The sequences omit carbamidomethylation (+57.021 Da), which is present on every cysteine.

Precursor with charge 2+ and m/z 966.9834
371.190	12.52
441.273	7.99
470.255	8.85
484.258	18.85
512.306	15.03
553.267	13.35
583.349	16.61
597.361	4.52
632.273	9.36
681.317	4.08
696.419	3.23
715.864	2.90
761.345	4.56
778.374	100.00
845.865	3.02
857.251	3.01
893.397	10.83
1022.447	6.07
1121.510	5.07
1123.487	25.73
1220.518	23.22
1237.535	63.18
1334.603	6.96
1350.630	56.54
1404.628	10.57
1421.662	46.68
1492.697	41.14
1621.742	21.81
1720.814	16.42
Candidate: VIVEAALNTEDPQYQDK
Conf.: confident
Chemical formula: C84H133N21O31; Intensity explained: 88%
Identified fragments:
b4	441.273
b5	512.306
y4	553.267
b6	583.349
int. PQYQD	632.273
y5	681.317
y6-NH3	761.345
y6	778.374
y7	893.397
y8	1022.447
y9	1123.487
y10-NH3	1220.518
y10	1237.535
y11	1350.630
y12-NH3	1404.628
y12	1421.662
y13	1492.697
y14	1621.742
y15	1720.814

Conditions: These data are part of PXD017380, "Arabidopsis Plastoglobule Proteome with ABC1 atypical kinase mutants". Taxonomy: Arabidopsis thaliana. Digestion protease: trypsin. Tandem mass spectra were obtained on Q Exactive.